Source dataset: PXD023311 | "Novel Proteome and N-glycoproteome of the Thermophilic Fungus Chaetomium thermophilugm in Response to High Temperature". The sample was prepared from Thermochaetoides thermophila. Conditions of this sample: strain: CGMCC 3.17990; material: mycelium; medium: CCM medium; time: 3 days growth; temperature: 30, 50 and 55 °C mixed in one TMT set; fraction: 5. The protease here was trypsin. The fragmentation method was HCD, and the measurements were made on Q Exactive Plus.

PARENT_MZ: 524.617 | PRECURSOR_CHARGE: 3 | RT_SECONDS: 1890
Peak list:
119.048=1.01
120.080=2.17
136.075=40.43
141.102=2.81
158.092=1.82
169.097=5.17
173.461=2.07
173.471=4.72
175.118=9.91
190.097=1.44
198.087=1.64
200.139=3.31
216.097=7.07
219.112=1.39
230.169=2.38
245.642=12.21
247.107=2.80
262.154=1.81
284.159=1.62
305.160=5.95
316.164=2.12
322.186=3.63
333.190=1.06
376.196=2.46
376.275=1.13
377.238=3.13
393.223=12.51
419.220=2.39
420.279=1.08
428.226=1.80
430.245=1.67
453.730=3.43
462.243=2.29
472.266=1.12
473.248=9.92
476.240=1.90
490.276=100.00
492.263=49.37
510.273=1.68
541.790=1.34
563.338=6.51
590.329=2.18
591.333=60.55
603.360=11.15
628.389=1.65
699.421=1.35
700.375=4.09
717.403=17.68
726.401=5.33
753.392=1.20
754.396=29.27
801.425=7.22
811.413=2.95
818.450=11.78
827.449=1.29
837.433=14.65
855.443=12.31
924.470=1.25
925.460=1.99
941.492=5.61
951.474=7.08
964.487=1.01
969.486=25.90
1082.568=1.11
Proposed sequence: (tmt)-FDVYTNLPAFR
Probability: 99%
Modified residues: a TMT 6/10/11-plex tag on the N-terminus
Theoretical neutral mass: 1570.8347 Da
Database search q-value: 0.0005
Precursor neutral mass: 1570.829 Da
Order not fixed by the main ion series: none
Peak labels: 175.118 y1 | 322.186 y2 | 393.223 y3 | 490.276 y4 | 245.642 y4++ | 603.360 y5 | 717.403 y6 | 818.450 y7 | 377.238 b1 | 492.263 b2 | 591.333 b3 | 754.396 b4 | 855.443 b5 | 969.486 b6 | 1082.568 b7 | 158.092 y1-NH3 | 305.160 y2-NH3 | 376.196 y3-NH3 | 472.266 y4-H2O | 473.248 y4-NH3 | 700.375 y6-NH3 | 801.425 y7-NH3 | 964.487 y8-NH3 | 837.433 b5-H2O | 951.474 b6-H2O | 563.338 a3 | 726.401 a4 | 827.449 a5 | 941.492 a6 | 141.102 PA-CO internal | 169.097 PA internal | 198.087 TN-H2O internal | 216.097 TN internal | 219.112 AF internal | 316.164 PAF internal | 120.080 F immonium | 136.075 Y immonium | 230.169 tag ion